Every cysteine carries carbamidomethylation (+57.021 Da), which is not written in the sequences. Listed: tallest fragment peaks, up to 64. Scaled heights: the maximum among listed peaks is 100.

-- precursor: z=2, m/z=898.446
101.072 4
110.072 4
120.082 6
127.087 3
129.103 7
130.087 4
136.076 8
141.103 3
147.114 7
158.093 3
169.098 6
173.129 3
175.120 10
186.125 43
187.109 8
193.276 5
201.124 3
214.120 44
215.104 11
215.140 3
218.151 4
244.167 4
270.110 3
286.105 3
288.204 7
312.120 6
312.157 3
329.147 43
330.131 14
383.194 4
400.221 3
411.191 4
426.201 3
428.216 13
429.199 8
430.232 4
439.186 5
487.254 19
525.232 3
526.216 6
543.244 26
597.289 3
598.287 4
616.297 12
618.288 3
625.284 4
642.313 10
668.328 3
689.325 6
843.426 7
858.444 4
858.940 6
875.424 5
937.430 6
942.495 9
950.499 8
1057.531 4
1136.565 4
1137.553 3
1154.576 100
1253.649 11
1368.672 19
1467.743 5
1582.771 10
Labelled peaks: 129.10 y(1)-H2O | 130.09 y(1)-NH3 | 147.11 y(1) | 186.13 a(2) | 187.11 int VD-CO | 201.12 y(2)-NH3 | 214.12 b(2) | 215.10 int VD | 218.15 y(2) | 270.11 int GPD | 312.12 b(3)-NH3 | 312.16 int DVP | 329.15 b(3) | 330.13 int DVD | 400.22 a(4) | 411.19 b(4)-NH3 | 426.20 int PDVN | 428.22 b(4) | 429.20 int VDVD | 430.23 y(4) | 487.25 y(5) | 525.23 b(5)-H2O | 526.22 b(5)-NH3 | 543.24 b(5) | 598.29 y(6)-H2O | 616.30 y(6) | 625.28 b(6)-NH3 | 642.31 b(6) | 668.33 int PDVNIE | 843.43 y(8) | 942.50 y(9) | 1057.53 y(10) | 1136.57 y(11)-H2O | 1137.55 y(11)-NH3 | 1154.58 y(11) | 1253.65 y(12) | 1368.67 y(13) | 1467.74 y(14) | 1582.77 y(15)
Best candidate: NVDVDVPDVNIEGPDAK
Conf.: very high, 99%
Theoretical neutral mass: 1794.8636 Da
Intensity explained: 80%
Protein: Neuroblast differentiation-associated protein AHNAK (AHNAK, Q09666)
Organism: Homo sapiens
Neutral mass: 1794.877 Da
Order not shown by the fragments: N1-V2, N10-I11, P14-D15

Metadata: The analysed material came from Homo sapiens. The fragments were produced by HCD.